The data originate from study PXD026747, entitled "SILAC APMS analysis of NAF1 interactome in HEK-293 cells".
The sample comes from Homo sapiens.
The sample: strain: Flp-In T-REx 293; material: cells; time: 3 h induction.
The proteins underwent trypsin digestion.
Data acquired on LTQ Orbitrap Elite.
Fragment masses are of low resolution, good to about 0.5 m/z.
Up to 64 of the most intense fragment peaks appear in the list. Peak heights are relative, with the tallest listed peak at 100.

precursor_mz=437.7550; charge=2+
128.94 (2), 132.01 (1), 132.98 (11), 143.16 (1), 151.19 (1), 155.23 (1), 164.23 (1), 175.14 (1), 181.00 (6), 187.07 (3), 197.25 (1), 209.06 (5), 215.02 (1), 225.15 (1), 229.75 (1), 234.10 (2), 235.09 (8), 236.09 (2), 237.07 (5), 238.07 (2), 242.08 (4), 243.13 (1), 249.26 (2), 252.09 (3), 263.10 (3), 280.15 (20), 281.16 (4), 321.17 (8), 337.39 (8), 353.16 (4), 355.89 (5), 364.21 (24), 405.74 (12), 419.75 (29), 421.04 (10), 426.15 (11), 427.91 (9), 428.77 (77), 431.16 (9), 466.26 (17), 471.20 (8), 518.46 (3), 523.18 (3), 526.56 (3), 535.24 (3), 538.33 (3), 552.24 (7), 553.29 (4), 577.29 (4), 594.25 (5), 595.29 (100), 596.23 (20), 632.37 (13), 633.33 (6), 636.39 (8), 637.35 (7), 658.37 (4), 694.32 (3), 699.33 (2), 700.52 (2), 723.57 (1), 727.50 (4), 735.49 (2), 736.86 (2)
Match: FK[+4.0251]EEGVR[+6.0201] [very strong, 99%]
Modifications: a SILAC label on K2 and a heavy SILAC label on R7
Theoretical neutral mass: 873.4954 Da
Backbone bonds with an ion: 5 of 6
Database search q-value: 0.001
Organism: Homo sapiens
Observed mass: 873.495 Da
Order not shown by the fragments: G5-V6
Identified fragments: 595.29 (y5), 428.77 (prec-H2O^2), 364.21 (y6^2), 596.23 (y5+i), 280.15 (y2 or b2), 466.26 (y4), 181.00 (y1), 727.50 (y6), 252.09 (a2), 694.32 (b6), 538.33 (b4)